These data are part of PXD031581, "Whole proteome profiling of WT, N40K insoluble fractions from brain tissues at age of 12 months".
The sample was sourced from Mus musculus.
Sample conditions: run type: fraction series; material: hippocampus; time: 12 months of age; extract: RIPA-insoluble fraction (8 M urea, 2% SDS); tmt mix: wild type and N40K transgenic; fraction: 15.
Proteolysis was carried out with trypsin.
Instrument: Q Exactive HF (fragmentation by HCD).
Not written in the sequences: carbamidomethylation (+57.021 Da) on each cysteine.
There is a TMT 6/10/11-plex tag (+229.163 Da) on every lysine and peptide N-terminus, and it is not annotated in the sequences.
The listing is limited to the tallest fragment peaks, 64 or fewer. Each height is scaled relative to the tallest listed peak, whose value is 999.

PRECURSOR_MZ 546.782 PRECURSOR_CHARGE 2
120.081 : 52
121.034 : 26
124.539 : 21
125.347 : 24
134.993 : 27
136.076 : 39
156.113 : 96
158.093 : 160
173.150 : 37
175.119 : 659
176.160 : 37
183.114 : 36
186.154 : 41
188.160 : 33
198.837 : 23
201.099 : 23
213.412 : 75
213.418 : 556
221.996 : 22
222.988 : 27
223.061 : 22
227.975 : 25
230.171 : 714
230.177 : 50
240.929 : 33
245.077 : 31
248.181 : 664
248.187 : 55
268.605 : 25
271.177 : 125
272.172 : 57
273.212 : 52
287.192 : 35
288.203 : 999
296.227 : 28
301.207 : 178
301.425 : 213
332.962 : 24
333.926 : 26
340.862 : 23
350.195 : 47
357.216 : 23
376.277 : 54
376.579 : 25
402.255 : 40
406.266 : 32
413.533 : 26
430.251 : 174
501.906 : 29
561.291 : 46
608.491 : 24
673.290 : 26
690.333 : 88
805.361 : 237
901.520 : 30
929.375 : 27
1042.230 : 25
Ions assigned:
y_1 +R: 175.119
y_2 +I: 288.203
b_1 +A: 301.207
b_2 +E: 430.251
b_3 +M: 561.291
b_4 +E: 690.333
b_5 +D: 805.361
y_1-NH3: 158.093
y_2-NH3: 271.177
a_1: 273.212
a_2: 402.255
internal ED: 245.077
cleaved tag: 230.171
Potential peptides:
1) AEMEDIR [firm, 98%]
Elemental formula: C42[13C]4H78N11[15N]O16S
Theoretical neutral mass: 1091.5484 Da
Matched intensity: 55%
Cleavages seen: 6 of 6
Source protein: Microtubule cross-linking factor 1 (Mtcl1, Q3UHU5)
Location: 589-595
Taxon: Mus musculus
Residues the ladder does not order: none